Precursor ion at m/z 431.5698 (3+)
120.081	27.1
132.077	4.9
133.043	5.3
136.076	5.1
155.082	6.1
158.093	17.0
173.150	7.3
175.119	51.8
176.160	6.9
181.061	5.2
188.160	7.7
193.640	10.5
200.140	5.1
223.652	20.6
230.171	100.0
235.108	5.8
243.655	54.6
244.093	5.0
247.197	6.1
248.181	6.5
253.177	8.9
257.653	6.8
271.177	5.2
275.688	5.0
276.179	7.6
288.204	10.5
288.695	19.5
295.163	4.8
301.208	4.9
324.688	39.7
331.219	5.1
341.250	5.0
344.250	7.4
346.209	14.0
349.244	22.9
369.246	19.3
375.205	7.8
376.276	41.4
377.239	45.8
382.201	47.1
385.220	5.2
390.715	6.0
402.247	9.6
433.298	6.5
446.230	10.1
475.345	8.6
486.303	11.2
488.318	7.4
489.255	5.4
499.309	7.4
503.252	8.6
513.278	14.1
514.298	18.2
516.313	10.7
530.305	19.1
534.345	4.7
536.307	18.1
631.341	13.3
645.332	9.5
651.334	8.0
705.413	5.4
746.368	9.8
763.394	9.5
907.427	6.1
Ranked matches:
#1 [TMT6plex]-RFDDQNLR - very strong
Monoisotopic mass: 1291.6836 Da | Mass error: +3.1 ppm | Backbone bonds with an ion: 6 of 7 | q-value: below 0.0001 | Observed mass: 1291.688 Da | Order taken from the database: F2-D3
Peak identities:
120.081: imm(F)
158.093: y1-17
175.119: y1
193.640: b1^2
230.171: whole tag
271.177: y2-17
288.204: y2
324.688: b3^2
382.201: b4^2
385.220: y3-17
402.247: y3
446.230: b5^2
503.252: b6^2
513.278: y4-17
516.313: b2-17
530.305: y4
631.341: b3-17
645.332: y5
746.368: b4-17
763.394: b4
907.427: y7

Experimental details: This sample is of Mus musculus origin. The sample: material: spinal cord, Triton X-100 insoluble fraction; extract: 0.5% Triton X-100 insoluble fraction. Proteolysis: trypsin. MS/MS acquired on Orbitrap Fusion Lumos.